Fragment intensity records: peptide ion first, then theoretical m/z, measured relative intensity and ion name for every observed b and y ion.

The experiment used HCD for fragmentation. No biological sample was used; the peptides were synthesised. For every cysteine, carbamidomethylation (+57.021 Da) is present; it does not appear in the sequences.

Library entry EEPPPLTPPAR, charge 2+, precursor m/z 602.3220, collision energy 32
```
175.119; 3 "y1"
259.092; 9 "b2"
343.209; 1 "y3"
356.145; 1 "b3"
376.227; 17 "y7++"
424.753; 95 "y8++"
440.262; 22 "y4"
453.198; 1 "b4"
473.279; 100 "y9++"
541.309; 12 "y5"
654.393; 5 "y6"
751.446; 48 "y7"
848.499; 28 "y8"
945.552; 14 "y9"
```

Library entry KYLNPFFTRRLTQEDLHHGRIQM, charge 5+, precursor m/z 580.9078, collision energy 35
```
150.058; 100 "y1"
274.155; 5 "y4++"
278.117; 3 "y2"
292.166; 10 "b2"
371.195; 95 "y6++"
391.201; 4 "y3"
439.724; 14 "y7++"
496.266; 31 "y8++"
519.293; 3 "b4"
547.302; 3 "y4"
604.324; 53 "y5"
637.336; 15 "b15+++"
713.373; 4 "y17+++"
741.382; 47 "y6"
794.746; 10 "y19+++"
832.761; 8 "y20+++"
870.455; 6 "y21+++"
955.500; 9 "b15++"
1012.042; 5 "b16++"
```

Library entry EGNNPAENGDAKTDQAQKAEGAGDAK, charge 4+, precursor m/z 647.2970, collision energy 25
```
147.113; 1 "y1"
187.071; 1 "b2"
218.150; 9 "y2"
301.114; 3 "b3"
415.157; 6 "b4"
423.719; 1 "y9++"
487.749; 1 "y10++"
512.210; 1 "b5"
518.257; 1 "y6"
523.267; 1 "y11++"
530.269; 6 "y16+++"
568.611; 1 "y17+++"
583.247; 1 "b6"
587.297; 2 "y12++"
587.618; 2 "y18+++"
625.633; 11 "y19+++"
644.810; 1 "y13++"
647.296; 65 "b19+++"
647.299; 65 "y7"
668.647; 16 "y20+++"
692.326; 12 "y21+++"
695.334; 3 "y14++"
718.337; 2 "y8"
724.677; 100 "y22+++"
759.381; 1 "y15++"
762.691; 9 "y23+++"
790.346; 2 "b24+++"
794.900; 1 "y16++"
800.706; 3 "y24+++"
819.713; 2 "y25+++"
846.432; 1 "y9"
937.946; 1 "y19++"
1002.467; 1 "y20++"
```

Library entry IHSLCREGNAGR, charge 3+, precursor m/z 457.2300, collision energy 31
```
175.119; 10 "y1"
251.150; 20 "b2"
303.178; 3 "y3"
338.182; 3 "b3"
460.212; 4 "y8++"
474.242; 4 "y5"
516.754; 11 "y9++"
560.270; 100 "y10++"
603.284; 3 "y6"
611.297; 3 "b5"
628.799; 18 "y11++"
```

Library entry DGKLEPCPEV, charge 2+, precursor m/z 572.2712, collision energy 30
```
118.086; 14 "y1"
173.056; 1 "b2"
247.129; 5 "y2"
301.151; 8 "b3"
320.669; 2 "b6++"
344.182; 100 "y3"
400.684; 8 "b7++"
414.235; 14 "b4"
449.210; 2 "b8++"
504.212; 6 "y4"
513.732; 3 "b9++"
543.277; 62 "b5"
601.265; 25 "y5"
640.330; 6 "b6"
730.308; 1 "y6"
800.361; 77 "b7"
897.413; 1 "b8"
1026.456; 11 "b9"
```

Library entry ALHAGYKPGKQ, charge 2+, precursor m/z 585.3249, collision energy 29
```
147.076; 12 "y1"
185.128; 1 "b2"
275.171; 2 "y2"
322.187; 40 "b3"
332.193; 1 "y3"
393.224; 19 "b4"
429.246; 21 "y4"
450.246; 5 "b5"
493.264; 100 "y9++"
512.290; 20 "b10++"
549.806; 8 "y10++"
613.309; 5 "b6"
720.404; 3 "y6"
741.404; 6 "b7"
777.425; 29 "y7"
848.462; 32 "y8"
895.478; 2 "b9"
985.521; 5 "y9"
1023.573; 4 "b10"
```

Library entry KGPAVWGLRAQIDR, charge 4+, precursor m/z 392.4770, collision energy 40
```
175.119; 78 "y1"
186.124; 7 "b2"
266.148; 2 "y4++"
283.176; 2 "b3"
290.146; 6 "y2"
354.214; 40 "b4"
379.717; 4 "y6++"
403.230; 5 "y3"
436.259; 12 "y7++"
453.282; 17 "b5"
464.770; 100 "y8++"
531.289; 8 "y4"
557.809; 36 "y9++"
602.326; 28 "y5"
```

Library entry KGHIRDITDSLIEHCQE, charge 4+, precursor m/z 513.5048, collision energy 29
```
148.060; 54 "y1"
375.200; 6 "b10+++"
410.743; 3 "b7++"
436.150; 4 "y3"
518.780; 20 "b9++"
562.296; 100 "b10++"
592.633; 10 "b15+++"
618.838; 62 "b11++"
635.320; 16 "b16+++"
702.251; 9 "y5"
739.902; 7 "b13++"
815.335; 9 "y6"
1123.585; 3 "b10"
```

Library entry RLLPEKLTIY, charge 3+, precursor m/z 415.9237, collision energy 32
```
182.081; 100 "y1"
240.668; 1 "b4++"
270.192; 23 "b2"
295.165; 3 "y2"
369.237; 3 "b6++"
383.277; 66 "b3"
425.779; 17 "b7++"
432.247; 1 "y7++"
476.303; 14 "b8++"
480.329; 2 "b4"
532.845; 1 "b9++"
609.372; 54 "b5"
637.392; 3 "y5"
737.467; 38 "b6"
850.551; 12 "b7"
951.599; 2 "b8"
```

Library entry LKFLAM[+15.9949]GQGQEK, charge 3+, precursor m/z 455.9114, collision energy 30
```
147.113; 38 "y1"
242.186; 17 "b2"
276.155; 14 "y2"
389.255; 17 "b3"
397.179; 7 "y7++"
432.698; 7 "y8++"
461.235; 64 "y4"
502.339; 7 "b4"
562.774; 3 "y10++"
573.376; 20 "b5"
589.294; 12 "y5"
626.821; 24 "y11++"
646.315; 100 "y6"
793.351; 16 "y7"
864.388; 18 "y8"
977.472; 7 "y9"
```

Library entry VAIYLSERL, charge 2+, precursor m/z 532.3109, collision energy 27
```
132.102; 1 "y1"
171.113; 42 "b2"
284.197; 27 "b3"
288.203; 3 "y2"
309.184; 1 "y5++"
390.716; 3 "y6++"
417.246; 5 "y3"
447.258; 22 "y7++"
447.260; 22 "b4"
466.764; 1 "b8++"
482.777; 1 "y8++"
504.278; 47 "y4"
560.344; 2 "b5"
617.362; 69 "y5"
647.376; 1 "b6"
780.425; 100 "y6"
893.509; 41 "y7"
932.520; 1 "b8"
964.546; 15 "y8"
```

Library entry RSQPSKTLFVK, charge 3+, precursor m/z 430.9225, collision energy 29
```
147.113; 51 "y1"
186.603; 6 "b3++"
197.128; 2 "y3++"
244.140; 8 "b2"
246.181; 17 "y2"
278.646; 4 "b5++"
304.194; 1 "y5++"
342.693; 1 "b6++"
368.242; 4 "y6++"
372.199; 100 "b3"
393.217; 6 "b7++"
393.250; 14 "y3"
449.759; 14 "b8++"
460.284; 9 "y8++"
469.252; 2 "b4"
506.334; 16 "y4"
523.293; 15 "b9++"
556.284; 46 "b5"
572.827; 8 "b10++"
607.381; 52 "y5"
684.379; 21 "b6"
735.476; 23 "y6"
785.426; 5 "b7"
822.508; 10 "y7"
898.510; 4 "b8"
919.561; 6 "y8"
1045.579; 2 "b9"
```

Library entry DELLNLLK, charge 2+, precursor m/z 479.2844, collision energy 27
```
147.113; 12 "y1"
245.077; 85 "b2"
260.197; 11 "y2"
300.708; 1 "y5++"
357.250; 4 "y6++"
358.161; 16 "b3"
373.281; 6 "y3"
471.245; 2 "b4"
487.324; 29 "y4"
585.288; 1 "b5"
600.408; 71 "y5"
698.372; 3 "b6"
713.492; 100 "y6"
811.456; 1 "b7"
842.535; 1 "y7"
```

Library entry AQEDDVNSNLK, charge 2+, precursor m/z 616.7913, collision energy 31
```
147.113; 6 "y1"
200.103; 66 "b2"
260.197; 6 "y2"
329.146; 8 "b3"
374.240; 7 "y3"
444.173; 3 "b4"
461.272; 15 "y4"
517.243; 1 "y9++"
559.199; 2 "b5"
575.315; 30 "y5"
581.273; 2 "y10++"
658.268; 1 "b6"
674.383; 19 "y6"
789.410; 18 "y7"
904.437; 38 "y8"
1033.480; 100 "y9"
1086.470; 1 "b10"
```